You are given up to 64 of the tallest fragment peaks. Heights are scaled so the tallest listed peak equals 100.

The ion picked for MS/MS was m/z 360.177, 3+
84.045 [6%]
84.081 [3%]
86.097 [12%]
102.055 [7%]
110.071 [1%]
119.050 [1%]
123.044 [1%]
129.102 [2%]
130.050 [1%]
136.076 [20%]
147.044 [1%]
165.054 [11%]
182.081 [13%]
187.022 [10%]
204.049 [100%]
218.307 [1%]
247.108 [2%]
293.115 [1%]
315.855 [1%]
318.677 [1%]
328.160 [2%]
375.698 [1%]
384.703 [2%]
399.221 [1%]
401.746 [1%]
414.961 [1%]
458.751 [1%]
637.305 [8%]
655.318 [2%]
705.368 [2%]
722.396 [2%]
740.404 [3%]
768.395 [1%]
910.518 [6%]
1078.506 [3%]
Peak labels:
182.081,y1
655.318,b6
328.160,b6^2
768.395,b7
384.703,b7^2
293.115,y2-H2O
637.305,b6-H2O
375.698,b7-H2O^2
740.404,a7
84.045,imm E-H2O
84.081,imm K-NH3
86.097,imm L/I
102.055,imm E
110.071,imm H
136.076,imm Y
Best hit: KTHNSSLEY (90%)
Molecular formula: C46H71N13O17 | Monoisotopic mass: 1077.5091 Da | Matched intensity: 36% | Backbone bonds with an ion: 3 of 8 | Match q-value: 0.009 | From protein: Dihydropyrimidinase-related protein 2 (DPYSL2, Q16555) | Position in protein: 423-431 | Order taken from the database: K1-S6

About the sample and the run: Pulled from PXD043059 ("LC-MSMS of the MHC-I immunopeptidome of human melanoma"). Sampled organism(s): Homo sapiens. Sample conditions: extract: MHC class I immunoprecipitated peptides. Digestion: none; peptides measured without protease treatment. For these measurements the instrument was orbitrap.